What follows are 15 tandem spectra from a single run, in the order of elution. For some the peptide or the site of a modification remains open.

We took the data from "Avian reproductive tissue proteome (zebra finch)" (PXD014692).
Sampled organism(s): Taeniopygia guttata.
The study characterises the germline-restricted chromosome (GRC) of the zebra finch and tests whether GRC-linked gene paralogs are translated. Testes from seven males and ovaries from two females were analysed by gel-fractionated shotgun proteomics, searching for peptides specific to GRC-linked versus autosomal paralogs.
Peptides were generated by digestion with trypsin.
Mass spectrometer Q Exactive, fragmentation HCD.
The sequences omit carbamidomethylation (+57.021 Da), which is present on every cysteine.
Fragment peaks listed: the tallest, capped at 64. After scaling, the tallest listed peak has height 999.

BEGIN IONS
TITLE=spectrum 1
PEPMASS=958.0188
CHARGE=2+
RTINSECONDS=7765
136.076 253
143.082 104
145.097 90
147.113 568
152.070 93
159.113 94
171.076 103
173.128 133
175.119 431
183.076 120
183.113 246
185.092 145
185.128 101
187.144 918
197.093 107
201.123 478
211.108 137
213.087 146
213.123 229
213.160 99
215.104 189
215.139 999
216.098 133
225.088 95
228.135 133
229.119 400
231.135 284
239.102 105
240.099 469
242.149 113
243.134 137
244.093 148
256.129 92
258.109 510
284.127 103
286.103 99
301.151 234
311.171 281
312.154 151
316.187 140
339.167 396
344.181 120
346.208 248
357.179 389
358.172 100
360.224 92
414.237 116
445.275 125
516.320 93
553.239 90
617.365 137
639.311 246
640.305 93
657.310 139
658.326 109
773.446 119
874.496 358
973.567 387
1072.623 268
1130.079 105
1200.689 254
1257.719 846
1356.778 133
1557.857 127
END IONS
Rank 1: EQVSNVGGAVVTGVTAVAQK with an M+1 precursor 99%
Theoretical neutral mass: 1913.0218 Da
Explained intensity: 51%
Bond coverage: 14 of 19
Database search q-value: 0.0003
Explained peaks: 147.113 = y1, 346.208 = y3, 445.275 = y4, 516.320 = y5, 617.365 = y6, 773.446 = y8, 874.496 = y9, 973.567 = y10, 1072.623 = y11, 1200.689 = y13, 1257.719 = y14, 1356.778 = y15, 1557.857 = y17, 258.109 = b2, 357.179 = b3, 657.310 = b6, 240.099 = b2-H2O, 339.167 = b3-H2O, 639.311 = b6-H2O, 640.305 = b6-NH3, 173.128 = internal-VT-CO, 183.113 = internal-VT-H2O, 201.123 = internal-VT, 228.135 = internal-QV, 242.149 = internal-AVA, 301.151 = internal-VSN, 358.172 = internal-SNVG

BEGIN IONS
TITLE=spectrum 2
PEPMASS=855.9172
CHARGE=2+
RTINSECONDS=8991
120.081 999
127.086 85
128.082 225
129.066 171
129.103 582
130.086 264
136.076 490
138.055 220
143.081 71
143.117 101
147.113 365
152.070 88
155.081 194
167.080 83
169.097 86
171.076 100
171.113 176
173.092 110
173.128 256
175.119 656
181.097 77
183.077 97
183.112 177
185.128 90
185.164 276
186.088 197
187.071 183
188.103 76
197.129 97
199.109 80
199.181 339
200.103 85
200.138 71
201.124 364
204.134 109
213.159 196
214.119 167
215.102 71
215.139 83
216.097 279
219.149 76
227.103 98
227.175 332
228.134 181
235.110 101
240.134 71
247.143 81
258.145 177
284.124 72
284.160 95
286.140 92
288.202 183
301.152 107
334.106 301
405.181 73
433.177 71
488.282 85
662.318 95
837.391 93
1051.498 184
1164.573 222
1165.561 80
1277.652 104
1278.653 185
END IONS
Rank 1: AM(+15.99)DVIIDVFHQYSR with an M+1 precursor 45%; else other 55%
Explained peaks: 175.119 = y1, 837.391 = y6, 1051.498 = y8, 1164.573 = y9, 1277.652 = y10, 334.106 = b3, 433.177 = b4, 155.081 = b2-CH4SO, 405.181 = a4, 120.081 = imm. F, 136.076 = imm. Y, 1278.653 = y10 iso1

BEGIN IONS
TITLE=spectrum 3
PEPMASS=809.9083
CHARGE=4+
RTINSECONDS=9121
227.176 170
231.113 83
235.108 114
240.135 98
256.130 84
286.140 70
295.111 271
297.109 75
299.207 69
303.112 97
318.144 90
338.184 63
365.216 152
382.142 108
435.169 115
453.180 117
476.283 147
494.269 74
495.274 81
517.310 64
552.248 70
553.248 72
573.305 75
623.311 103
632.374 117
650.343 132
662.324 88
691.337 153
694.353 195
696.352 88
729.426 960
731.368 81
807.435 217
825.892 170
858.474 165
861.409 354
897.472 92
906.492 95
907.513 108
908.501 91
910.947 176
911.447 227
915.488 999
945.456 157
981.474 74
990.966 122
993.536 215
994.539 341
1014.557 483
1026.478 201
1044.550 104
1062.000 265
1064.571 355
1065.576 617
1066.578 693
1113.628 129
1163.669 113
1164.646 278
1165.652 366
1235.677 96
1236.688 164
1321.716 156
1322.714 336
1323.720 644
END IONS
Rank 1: IITVEDHYHEGGIGEAVCAAVVGEPGVTVTR with an M+1 precursor 90%
Theoretical neutral mass: 3234.5979 Da
Explained intensity: 40%
Bond coverage: 13 of 30
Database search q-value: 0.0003
Explained peaks: 476.283 = y4, 632.374 = y6, 729.426 = y7, 365.216 = y7^2+, 858.474 = y8, 915.488 = y9, 1014.557 = y10, 1113.628 = y11, 227.176 = b2, 825.892 = b15^2+, 861.409 = b16^2+, 910.947 = b17^2+, 990.966 = b18^2+, 1026.478 = b19^2+, 1062.000 = b20^2+, 897.472 = y9-H2O, 286.140 = internal-VGE, 303.112 = internal-CAA, 911.447 = b17^2+ iso1

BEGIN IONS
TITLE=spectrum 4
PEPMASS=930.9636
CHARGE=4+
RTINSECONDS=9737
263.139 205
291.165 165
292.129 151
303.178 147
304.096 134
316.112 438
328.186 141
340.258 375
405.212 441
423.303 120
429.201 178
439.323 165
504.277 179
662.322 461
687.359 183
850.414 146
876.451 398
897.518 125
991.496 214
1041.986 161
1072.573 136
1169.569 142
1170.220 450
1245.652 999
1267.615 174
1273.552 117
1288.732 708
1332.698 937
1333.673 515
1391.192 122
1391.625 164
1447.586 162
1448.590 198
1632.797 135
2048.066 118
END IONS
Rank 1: VLDGMSVVHSIELQQTDEHDRPLQDCVIVNSGK with an M+2 precursor 90%
Theoretical neutral mass: 3717.8091 Da
Explained intensity: 24%
Bond coverage: 10 of 32
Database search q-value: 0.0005
Explained peaks: 291.165 = y3, 405.212 = y4, 504.277 = y5, 876.451 = y8, 991.496 = y9, 1041.986 = y18^2+, 1391.192 = y24^2+, 1169.569 = y31^3+, 328.186 = b3, 1267.615 = b12, 304.096 = internal-DGM

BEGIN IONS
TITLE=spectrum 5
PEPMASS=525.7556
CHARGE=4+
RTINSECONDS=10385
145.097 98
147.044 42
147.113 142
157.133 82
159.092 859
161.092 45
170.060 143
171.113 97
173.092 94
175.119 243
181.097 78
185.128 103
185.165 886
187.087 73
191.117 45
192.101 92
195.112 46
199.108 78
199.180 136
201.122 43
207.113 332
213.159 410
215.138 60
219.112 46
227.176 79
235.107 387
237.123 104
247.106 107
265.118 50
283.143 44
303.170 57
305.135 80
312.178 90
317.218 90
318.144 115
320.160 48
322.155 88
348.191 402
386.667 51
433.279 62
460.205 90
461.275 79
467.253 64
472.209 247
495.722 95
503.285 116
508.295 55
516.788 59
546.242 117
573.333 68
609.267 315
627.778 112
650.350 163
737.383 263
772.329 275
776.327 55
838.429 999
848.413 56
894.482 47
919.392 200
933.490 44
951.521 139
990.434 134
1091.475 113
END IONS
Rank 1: YALLPTWYTAFYHCHR with an M+1 precursor 99%
Theoretical neutral mass: 2097.9883 Da
Explained intensity: 55%
Bond coverage: 12 of 15
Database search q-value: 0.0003
Explained peaks: 175.119 = y1, 312.178 = y2, 472.209 = y3, 609.267 = y4, 305.135 = y4^2+, 772.329 = y5, 386.667 = y5^2+, 919.392 = y6, 460.205 = y6^2+, 990.434 = y7, 495.722 = y7^2+, 1091.475 = y8, 546.242 = y8^2+, 627.778 = y9^2+, 235.107 = b2, 348.191 = b3, 461.275 = b4, 207.113 = a2, 433.279 = a4, 145.097 = internal-TA-CO, 157.133 = internal-AL-CO, 171.113 = internal-PT-CO, 173.092 = internal-TA, 181.097 = internal-PT-H2O, 185.128 = internal-AL, 191.117 = internal-AF-CO, 199.108 = internal-PT, 199.180 = internal-LL-CO, 219.112 = internal-AF, 227.176 = internal-LL, 237.123 = internal-YT-CO, 247.106 = internal-YT-H2O, 265.118 = internal-YT, 320.160 = internal-TAF, 159.092 = imm. W

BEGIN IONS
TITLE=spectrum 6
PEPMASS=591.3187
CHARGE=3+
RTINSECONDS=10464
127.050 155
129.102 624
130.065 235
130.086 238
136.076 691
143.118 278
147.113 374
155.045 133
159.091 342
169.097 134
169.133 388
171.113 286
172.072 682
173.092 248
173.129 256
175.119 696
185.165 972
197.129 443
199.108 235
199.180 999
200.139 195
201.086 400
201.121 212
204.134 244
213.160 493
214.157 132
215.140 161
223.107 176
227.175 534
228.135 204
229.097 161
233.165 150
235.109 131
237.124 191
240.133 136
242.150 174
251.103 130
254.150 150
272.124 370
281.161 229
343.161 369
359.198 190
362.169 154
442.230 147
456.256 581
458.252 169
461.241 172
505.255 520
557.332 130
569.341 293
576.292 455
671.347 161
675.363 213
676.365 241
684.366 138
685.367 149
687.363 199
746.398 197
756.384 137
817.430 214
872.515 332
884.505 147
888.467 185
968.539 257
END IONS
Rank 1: AEAAVPVGSVAAAVAGLCR with an M+3 precursor 99%
Theoretical neutral mass: 1767.9302 Da
Explained intensity: 26%
Bond coverage: 11 of 18
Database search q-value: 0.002
Explained peaks: 175.119 = y1, 505.255 = y4, 576.292 = y5, 675.363 = y6, 746.398 = y7, 817.430 = y8, 888.467 = y9, 201.086 = b2, 272.124 = b3, 343.161 = b4, 442.230 = b5, 173.092 = a2, 228.135 = internal-VAG, 242.150 = internal-AAV, 254.150 = internal-PVG, 676.365 = y6 iso1

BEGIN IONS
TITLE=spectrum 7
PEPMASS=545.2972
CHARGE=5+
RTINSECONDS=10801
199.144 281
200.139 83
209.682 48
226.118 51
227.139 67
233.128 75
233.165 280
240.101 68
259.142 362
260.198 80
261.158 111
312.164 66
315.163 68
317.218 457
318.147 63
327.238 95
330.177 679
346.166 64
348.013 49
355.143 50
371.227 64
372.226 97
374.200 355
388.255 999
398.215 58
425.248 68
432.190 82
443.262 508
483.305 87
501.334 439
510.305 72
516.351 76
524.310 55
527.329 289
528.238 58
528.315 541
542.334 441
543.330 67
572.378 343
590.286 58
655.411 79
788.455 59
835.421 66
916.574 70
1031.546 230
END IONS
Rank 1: KATAAVIFLHGLGDTGHGWSEALAGIK with an M+2 precursor 90%
Theoretical neutral mass: 2719.4446 Da
Explained intensity: 53%
Bond coverage: 12 of 26
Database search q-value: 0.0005
Explained peaks: 260.198 = y2, 317.218 = y3, 388.255 = y4, 501.334 = y5, 572.378 = y6, 788.455 = y8, 1031.546 = y10, 200.139 = b2, 372.226 = b4, 443.262 = b5, 542.334 = b6, 655.411 = b7, 371.227 = y4-NH3, 425.248 = b5-H2O, 524.310 = b6-H2O, 233.165 = internal-IF-CO, 261.158 = internal-IF

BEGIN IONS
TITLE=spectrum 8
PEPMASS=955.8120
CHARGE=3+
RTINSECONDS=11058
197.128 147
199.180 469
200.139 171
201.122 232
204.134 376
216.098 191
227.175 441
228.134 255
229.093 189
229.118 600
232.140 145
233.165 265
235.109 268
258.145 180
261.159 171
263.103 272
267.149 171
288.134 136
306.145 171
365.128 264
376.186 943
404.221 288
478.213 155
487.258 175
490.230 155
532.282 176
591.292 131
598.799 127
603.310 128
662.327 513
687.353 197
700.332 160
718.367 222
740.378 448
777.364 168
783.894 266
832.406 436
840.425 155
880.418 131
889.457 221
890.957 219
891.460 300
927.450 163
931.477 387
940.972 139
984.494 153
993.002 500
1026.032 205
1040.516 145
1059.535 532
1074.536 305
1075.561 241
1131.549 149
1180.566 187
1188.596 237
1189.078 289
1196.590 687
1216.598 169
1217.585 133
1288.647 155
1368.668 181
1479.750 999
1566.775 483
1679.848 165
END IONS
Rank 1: IDFLNNYGFTLSPSVHQVNWQATGR with an M+1 precursor 99%
Theoretical neutral mass: 2863.4042 Da
Explained intensity: 68%
Bond coverage: 18 of 24
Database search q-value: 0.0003
Explained peaks: 232.140 = y2, 404.221 = y4, 532.282 = y5, 718.367 = y6, 832.406 = y7, 931.477 = y8, 1059.535 = y9, 1196.590 = y10, 598.799 = y10^2+, 1479.750 = y13, 740.378 = y13^2+, 1566.775 = y14, 783.894 = y14^2+, 1679.848 = y15, 840.425 = y15^2+, 890.957 = y16^2+, 993.002 = y18^2+, 1074.536 = y19^2+, 1131.549 = y20^2+, 1188.596 = y21^2+, 229.118 = b2, 376.186 = b3, 603.310 = b5, 880.418 = b7, 984.494 = y18-NH3^2+, 700.332 = b6-NH3, 1368.668 = b12-NH3, 201.122 = a2, 200.139 = internal-LN-CO, 228.134 = internal-LN, 229.093 = internal-NN, 233.165 = internal-FL-CO, 235.109 = internal-DF-CO, 261.159 = internal-FL, 263.103 = internal-DF, 288.134 = internal-GFT-H2O, 306.145 = internal-GFT, 490.230 = internal-DFLN, 891.460 = y16^2+ iso1

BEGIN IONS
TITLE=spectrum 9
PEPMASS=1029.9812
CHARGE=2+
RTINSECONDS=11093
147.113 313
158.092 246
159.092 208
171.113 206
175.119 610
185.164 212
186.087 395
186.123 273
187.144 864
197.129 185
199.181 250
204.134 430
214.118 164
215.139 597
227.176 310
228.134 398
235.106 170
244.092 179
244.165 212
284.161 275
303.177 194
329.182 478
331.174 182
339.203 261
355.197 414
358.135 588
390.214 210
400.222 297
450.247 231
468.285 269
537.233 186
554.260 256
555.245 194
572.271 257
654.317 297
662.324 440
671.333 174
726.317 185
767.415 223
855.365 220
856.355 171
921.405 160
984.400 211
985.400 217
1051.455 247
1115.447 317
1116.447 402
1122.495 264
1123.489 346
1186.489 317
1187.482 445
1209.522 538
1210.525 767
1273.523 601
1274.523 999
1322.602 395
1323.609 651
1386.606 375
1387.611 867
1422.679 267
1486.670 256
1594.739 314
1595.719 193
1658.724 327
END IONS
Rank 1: TLNAGDVLSAMEEM(+15.99)EFQR with an M+2 precursor 90%
Theoretical neutral mass: 2055.9241 Da
Explained intensity: 67%
Bond coverage: 14 of 17
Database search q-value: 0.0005
Explained peaks: 175.119 = y1, 303.177 = y2, 450.247 = y3, 726.317 = y5, 855.365 = y6, 984.400 = y7, 1115.447 = y8, 1186.489 = y9, 1273.523 = y10, 1386.606 = y11, 215.139 = b2, 329.182 = b3, 400.222 = b4, 572.271 = b6, 671.333 = b7, 158.092 = y1-NH3, 662.324 = y5-CH4SO, 1051.455 = y8-CH4SO, 1122.495 = y9-CH4SO, 1209.522 = y10-CH4SO, 1322.602 = y11-CH4SO, 197.129 = b2-H2O, 554.260 = b6-H2O, 555.245 = b6-NH3, 654.317 = b7-NH3, 187.144 = a2, 244.092 = internal-AGD, 358.135 = internal-NAGD, 985.400 = y7 iso1, 1116.447 = y8 iso1, 1123.489 = y9-CH4SO iso1, 1187.482 = y9 iso1, 1210.525 = y10-CH4SO iso1, 1274.523 = y10 iso1, 1323.609 = y11-CH4SO iso1, 1387.611 = y11 iso1

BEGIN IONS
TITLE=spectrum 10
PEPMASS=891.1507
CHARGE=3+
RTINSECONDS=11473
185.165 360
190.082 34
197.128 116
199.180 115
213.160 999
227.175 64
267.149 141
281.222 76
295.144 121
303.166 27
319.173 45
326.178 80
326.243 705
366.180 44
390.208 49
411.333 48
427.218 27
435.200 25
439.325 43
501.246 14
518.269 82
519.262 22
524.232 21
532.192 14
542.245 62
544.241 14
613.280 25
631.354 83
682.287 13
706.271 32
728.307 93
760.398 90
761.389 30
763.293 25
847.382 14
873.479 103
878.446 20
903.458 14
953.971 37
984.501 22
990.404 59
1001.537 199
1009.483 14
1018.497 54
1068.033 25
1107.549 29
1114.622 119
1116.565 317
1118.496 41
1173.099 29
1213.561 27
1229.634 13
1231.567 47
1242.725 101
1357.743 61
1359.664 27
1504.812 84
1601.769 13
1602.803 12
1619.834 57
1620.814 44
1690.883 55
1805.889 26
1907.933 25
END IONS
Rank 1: IVLIPVETDADFDKIQLEIQAGSR with an M+1 precursor 99%
Theoretical neutral mass: 2669.4276 Da
Explained intensity: 79%
Bond coverage: 20 of 23
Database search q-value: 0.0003
Explained peaks: 319.173 = y3, 390.208 = y4, 518.269 = y5, 631.354 = y6, 760.398 = y7, 873.479 = y8, 1001.537 = y9, 1114.622 = y10, 1242.725 = y11, 1357.743 = y12, 1504.812 = y13, 1619.834 = y14, 1690.883 = y15, 1805.889 = y16, 903.458 = y16^2+, 953.971 = y17^2+, 1018.497 = y18^2+, 1068.033 = y19^2+, 1116.565 = y20^2+, 1173.099 = y21^2+, 1229.634 = y22^2+, 213.160 = b2, 326.243 = b3, 439.325 = b4, 501.246 = y5-NH3, 984.501 = y9-NH3, 1602.803 = y14-NH3, 1009.483 = y18-H2O^2+, 1107.549 = y20-H2O^2+, 185.165 = a2, 411.333 = a4, 197.128 = internal-PV, 199.180 = internal-LI-CO, 227.175 = internal-LI, 427.218 = internal-PVET, 542.245 = internal-PVETD, 613.280 = internal-PVETDA

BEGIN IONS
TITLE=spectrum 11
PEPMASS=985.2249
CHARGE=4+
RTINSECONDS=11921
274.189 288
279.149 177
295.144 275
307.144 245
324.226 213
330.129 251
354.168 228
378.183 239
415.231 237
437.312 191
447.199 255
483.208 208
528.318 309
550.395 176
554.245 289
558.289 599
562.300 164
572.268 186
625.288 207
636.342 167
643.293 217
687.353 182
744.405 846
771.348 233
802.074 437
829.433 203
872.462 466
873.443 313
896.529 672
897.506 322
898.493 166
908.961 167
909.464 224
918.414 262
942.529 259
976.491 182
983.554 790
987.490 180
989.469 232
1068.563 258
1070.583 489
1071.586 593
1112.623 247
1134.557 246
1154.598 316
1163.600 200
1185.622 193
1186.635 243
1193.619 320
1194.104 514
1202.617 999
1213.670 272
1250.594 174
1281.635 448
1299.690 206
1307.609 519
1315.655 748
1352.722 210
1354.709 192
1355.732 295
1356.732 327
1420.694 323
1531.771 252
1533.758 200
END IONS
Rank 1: EIEEAAQFATTDPEPPLEELGHHIFFNEPPFEVR with an M+2 precursor 90%
Theoretical neutral mass: 3934.8690 Da
Explained intensity: 39%
Bond coverage: 13 of 33
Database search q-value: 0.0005
Explained peaks: 274.189 = y2, 744.405 = y6, 873.443 = y7, 987.490 = y8, 1134.557 = y9, 1281.635 = y10, 1531.771 = y12, 1202.617 = y20^2+, 802.074 = y20^3+, 1315.655 = y22^2+, 643.293 = b6, 771.348 = b7, 918.414 = b8, 989.469 = b9, 1193.619 = y20-H2O^2+, 1194.104 = y20-NH3^2+, 354.168 = b3-H2O, 483.208 = b4-H2O, 554.245 = b5-H2O, 625.288 = b6-H2O, 330.129 = internal-EEA

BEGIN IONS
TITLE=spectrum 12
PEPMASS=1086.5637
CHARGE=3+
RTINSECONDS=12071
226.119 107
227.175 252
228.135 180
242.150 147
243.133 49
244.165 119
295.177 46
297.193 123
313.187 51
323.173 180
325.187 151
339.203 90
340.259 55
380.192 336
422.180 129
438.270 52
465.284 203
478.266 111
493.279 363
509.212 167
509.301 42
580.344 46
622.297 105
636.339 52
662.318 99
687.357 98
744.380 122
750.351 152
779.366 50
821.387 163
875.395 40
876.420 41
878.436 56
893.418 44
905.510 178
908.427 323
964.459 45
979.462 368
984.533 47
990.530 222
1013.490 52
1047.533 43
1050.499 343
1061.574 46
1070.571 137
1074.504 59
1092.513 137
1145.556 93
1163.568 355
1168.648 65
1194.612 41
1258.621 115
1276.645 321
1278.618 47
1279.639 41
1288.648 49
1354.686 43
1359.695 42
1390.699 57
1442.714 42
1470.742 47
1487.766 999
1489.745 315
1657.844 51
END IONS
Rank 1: ALSYGCQLAGAALPGPAGLPGGLLAASAQLSSCR with an M+2 precursor 90%
Theoretical neutral mass: 3254.6540 Da
Explained intensity: 75%
Bond coverage: 16 of 33
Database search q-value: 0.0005
Explained peaks: 422.180 = y3, 509.212 = y4, 622.297 = y5, 750.351 = y6, 821.387 = y7, 908.427 = y8, 979.462 = y9, 1050.499 = y10, 1390.699 = y14, 1487.766 = y15, 744.380 = y15^2+, 1657.844 = y17, 990.530 = y21^2+, 893.418 = b8, 964.459 = b9, 1092.513 = b11, 1163.568 = b12, 1276.645 = b13, 687.357 = y14-NH3^2+, 1470.742 = y15-NH3, 875.395 = b8-H2O, 1074.504 = b11-H2O, 1145.556 = b12-H2O, 1258.621 = b13-H2O, 244.165 = a3, 226.119 = internal-GPA, 227.175 = internal-LL, 228.135 = internal-GGL, 242.150 = internal-QL, 313.187 = internal-QLA, 323.173 = internal-PGPA, 325.187 = internal-GLPG, 339.203 = internal-ALPG, 380.192 = internal-PGPAG, 438.270 = internal-PGGLL, 493.279 = internal-PGPAGL

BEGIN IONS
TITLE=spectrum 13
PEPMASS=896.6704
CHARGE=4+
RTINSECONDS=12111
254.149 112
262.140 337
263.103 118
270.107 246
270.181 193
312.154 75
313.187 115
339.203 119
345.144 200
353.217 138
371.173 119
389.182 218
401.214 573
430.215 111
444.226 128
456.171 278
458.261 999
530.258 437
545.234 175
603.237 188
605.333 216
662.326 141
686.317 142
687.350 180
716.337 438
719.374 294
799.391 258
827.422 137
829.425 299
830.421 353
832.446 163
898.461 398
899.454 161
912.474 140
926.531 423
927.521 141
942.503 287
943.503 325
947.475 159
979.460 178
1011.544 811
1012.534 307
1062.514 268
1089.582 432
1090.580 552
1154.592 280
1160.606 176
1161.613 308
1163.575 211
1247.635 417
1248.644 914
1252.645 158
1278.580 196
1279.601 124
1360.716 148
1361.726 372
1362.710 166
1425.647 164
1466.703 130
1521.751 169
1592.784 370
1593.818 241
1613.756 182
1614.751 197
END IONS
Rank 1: VLGFCHLALPDDQFPDGFQFDTDDLNFPVDK with an M+1 precursor 98%
Theoretical neutral mass: 3581.6449 Da
Explained intensity: 39%
Bond coverage: 16 of 30
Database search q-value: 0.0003
Explained peaks: 262.140 = y2, 458.261 = y4, 605.333 = y5, 719.374 = y6, 832.446 = y7, 947.475 = y8, 1062.514 = y9, 1163.575 = y10, 1278.580 = y11, 1425.647 = y12, 270.181 = b3, 827.422 = b7, 898.461 = b8, 1011.544 = b9, 1466.703 = b13, 1613.756 = b14, 1090.580 = b10-H2O, 270.107 = internal-PDG, 312.154 = internal-PVD, 456.171 = internal-PDDQ, 545.234 = internal-PDGFQ, 603.237 = internal-PDDQF, 1614.751 = b14 iso1

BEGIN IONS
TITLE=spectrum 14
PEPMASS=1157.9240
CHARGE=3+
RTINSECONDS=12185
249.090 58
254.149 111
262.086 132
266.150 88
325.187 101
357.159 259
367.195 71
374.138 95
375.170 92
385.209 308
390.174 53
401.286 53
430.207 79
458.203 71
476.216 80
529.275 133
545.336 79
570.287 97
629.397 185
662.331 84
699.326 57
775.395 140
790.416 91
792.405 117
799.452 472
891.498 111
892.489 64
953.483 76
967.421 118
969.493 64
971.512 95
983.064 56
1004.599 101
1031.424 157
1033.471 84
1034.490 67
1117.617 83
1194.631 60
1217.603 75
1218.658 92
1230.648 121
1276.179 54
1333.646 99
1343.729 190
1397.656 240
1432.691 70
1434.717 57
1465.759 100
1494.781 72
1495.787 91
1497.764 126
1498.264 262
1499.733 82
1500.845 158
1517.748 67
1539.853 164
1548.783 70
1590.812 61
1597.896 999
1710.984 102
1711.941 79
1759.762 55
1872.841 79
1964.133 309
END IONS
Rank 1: LTCTPEM(+15.99)AYGATGHPGVIPPNATLLFDVELLR with an M+2 precursor 80%; else other 20%
Explained peaks: 401.286 = y3, 629.397 = y5, 891.498 = y7, 1500.845 = y13, 1597.896 = y14, 799.452 = y14^2+, 1710.984 = y15, 1964.133 = y18, 1497.764 = y28^2+, 375.170 = b3, 476.216 = b4, 1759.762 = b17, 1872.841 = b18, 357.159 = b3-H2O, 458.203 = b4-H2O, 254.149 = internal-PGV, 374.138 = internal-PEM(+15.99), 1498.264 = y28^2+ iso1

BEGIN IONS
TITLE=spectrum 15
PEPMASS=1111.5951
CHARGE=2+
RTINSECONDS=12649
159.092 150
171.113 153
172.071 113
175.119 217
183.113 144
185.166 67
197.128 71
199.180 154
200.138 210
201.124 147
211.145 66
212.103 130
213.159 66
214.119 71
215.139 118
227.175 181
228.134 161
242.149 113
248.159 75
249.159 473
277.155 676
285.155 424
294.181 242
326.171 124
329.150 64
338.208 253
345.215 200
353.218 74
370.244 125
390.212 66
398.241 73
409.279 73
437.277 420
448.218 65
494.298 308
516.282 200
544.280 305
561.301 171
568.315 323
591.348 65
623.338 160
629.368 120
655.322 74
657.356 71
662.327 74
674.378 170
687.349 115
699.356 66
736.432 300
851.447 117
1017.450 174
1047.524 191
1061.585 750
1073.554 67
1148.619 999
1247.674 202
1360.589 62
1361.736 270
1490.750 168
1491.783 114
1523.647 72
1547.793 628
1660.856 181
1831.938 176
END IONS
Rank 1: LYIGNLGENVSPLDLESLFK with an M+1 precursor 99%
Theoretical neutral mass: 2220.1678 Da
Explained intensity: 66%
Bond coverage: 14 of 19
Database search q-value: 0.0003
Explained peaks: 294.181 = y2, 494.298 = y4, 623.338 = y5, 736.432 = y6, 851.447 = y7, 1061.585 = y9, 1148.619 = y10, 1247.674 = y11, 1361.736 = y12, 1490.750 = y13, 1547.793 = y14, 1660.856 = y15, 1831.938 = y17, 277.155 = b2, 561.301 = b5, 674.378 = b6, 1073.554 = b10, 544.280 = b5-NH3, 657.356 = b6-NH3, 249.159 = a2, 171.113 = internal-IG, 172.071 = internal-GN, 183.113 = internal-SL-H2O, 200.138 = internal-NL-CO, 201.124 = internal-SL, 211.145 = internal-PL, 214.119 = internal-NV, 228.134 = internal-NL, 285.155 = internal-IGN, 326.171 = internal-PLD, 398.241 = internal-IGNL, 448.218 = internal-YIGN